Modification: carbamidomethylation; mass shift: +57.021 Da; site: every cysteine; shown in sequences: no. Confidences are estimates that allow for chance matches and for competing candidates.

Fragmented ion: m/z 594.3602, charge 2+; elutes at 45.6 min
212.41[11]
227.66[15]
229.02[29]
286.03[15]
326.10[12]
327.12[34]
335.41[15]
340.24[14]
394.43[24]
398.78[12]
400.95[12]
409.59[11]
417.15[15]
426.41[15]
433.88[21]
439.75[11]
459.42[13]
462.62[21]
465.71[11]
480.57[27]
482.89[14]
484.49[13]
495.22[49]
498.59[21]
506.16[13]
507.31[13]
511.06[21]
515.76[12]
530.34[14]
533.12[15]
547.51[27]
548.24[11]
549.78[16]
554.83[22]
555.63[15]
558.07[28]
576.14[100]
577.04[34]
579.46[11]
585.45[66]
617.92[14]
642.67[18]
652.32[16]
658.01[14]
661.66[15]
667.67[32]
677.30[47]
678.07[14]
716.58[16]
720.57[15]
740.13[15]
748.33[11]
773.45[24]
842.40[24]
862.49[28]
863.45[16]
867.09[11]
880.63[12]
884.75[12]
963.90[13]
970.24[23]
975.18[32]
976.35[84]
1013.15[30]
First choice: VLLNAFLIER (99%)
Chemical formula: C56H94N14O14
Monoisotopic mass: 1186.7074 Da
Mass error: -1.3 ppm
Protein match: LacI family transcriptional regulator (C8U37_1203, A0A2T5ID55)
Organism: Trichococcus patagoniensis
Neutral mass: 1186.706 Da
Explained peaks:
326.10 b3
417.15 y3
511.06 b5
585.45 prec-H2O++
658.01 b6
677.30 y5
748.33 y6
975.18 y8
1013.15 b9

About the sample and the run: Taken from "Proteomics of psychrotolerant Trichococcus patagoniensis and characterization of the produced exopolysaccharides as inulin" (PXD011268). The sample is from Trichococcus patagoniensis. The sample: strain: DSM 18806T; material: cells; treatment: growth at 30 °C; extract: French press lysate, in-gel tryptic digest; fraction: gel slice c. The enzyme used for digestion was trypsin. Fragmentation was carried out by CID, with LTQ Orbitrap as the instrument. Fragment masses are of low resolution, good to about 0.5 m/z.